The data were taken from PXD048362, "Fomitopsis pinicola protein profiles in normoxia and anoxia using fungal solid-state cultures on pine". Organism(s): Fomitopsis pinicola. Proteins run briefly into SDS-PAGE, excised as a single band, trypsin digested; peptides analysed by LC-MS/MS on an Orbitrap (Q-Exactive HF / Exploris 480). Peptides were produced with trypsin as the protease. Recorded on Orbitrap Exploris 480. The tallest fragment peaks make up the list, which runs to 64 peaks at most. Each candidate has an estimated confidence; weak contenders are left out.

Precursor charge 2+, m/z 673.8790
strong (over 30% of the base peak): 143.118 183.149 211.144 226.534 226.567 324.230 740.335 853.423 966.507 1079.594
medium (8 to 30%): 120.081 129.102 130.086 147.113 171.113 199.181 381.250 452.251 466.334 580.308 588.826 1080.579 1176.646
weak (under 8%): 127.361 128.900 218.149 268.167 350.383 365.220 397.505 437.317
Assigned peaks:
| m/z | ion |
|---|---|
| 147.113 | y1 +K |
| 218.149 | y2 +A |
| 365.220 | y3 +F |
| 452.251 | y4 +S |
| 580.308 | y5 +Q |
| 740.335 | y6 +C[+57.0215] |
| 853.423 | y7 +I |
| 966.507 | y8 +L |
| 1079.594 | y9 +L |
| 1176.646 | y10 +P |
| 588.826 | y10^2 |
| 171.113 | b2 +GI |
| 268.167 | b3 +P |
| 381.250 | b4 +L |
| 129.102 | y1-18 |
| 130.086 | y1-17 |
| 143.118 | a2 |
| 183.149 | internal IP-28 |
| 211.144 | internal IP |
| 324.230 | internal IPL |
| 120.081 | immonium F |
Proposed sequence: GIPLLIC[+57.0215]QSFAK (confidence 0.99)
Precursor error: +0.5 ppm
Bond coverage: 10 of 11
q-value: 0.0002
Protein match: Aspartate aminotransferase (FOMPIDRAFT_1021172, S8EM07)
Location: 248-259
Measured neutral mass: 1345.743 Da
Order taken from the database: G1-I2